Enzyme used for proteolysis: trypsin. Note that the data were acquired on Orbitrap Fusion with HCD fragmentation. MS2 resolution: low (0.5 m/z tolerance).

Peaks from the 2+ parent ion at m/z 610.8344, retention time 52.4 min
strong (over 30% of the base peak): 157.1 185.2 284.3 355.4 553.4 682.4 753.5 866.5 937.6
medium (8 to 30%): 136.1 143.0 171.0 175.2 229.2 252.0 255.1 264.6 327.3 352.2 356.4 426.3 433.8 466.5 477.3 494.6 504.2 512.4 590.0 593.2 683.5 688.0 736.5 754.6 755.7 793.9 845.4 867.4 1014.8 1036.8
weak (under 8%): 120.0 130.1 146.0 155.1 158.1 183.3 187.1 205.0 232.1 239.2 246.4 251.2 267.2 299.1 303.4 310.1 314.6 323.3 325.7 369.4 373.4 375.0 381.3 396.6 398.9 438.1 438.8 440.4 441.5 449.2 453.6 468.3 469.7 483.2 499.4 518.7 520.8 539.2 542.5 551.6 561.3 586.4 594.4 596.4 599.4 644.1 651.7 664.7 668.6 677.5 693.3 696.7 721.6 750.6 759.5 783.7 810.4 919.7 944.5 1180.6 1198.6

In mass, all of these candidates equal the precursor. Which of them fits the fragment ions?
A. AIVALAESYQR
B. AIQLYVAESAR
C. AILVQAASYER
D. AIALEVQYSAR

Answer A: AIVALAESYQR. The number of matched b and y ions is 19 for A, 9 for B, 7 for C and 8 for D.

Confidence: high, 99%
Fragment ions: 753.5 y6, 284.3 b3, 355.4 b4, 866.5 y7, 682.4 y5, 185.2 b2, 937.6 y8, 553.4 y4, 327.3 a4, 754.6 y6 13C, 136.1 immonium Y, 867.4 y7 13C, 1036.8 y9, 683.5 y5 13C, 433.8 y7++, 466.5 y3, 175.2 y1, 356.4 b4 13C, 736.5 y6-NH3, 303.4 y2, 440.4 a5, 919.7 y8-H2O, 668.6 b7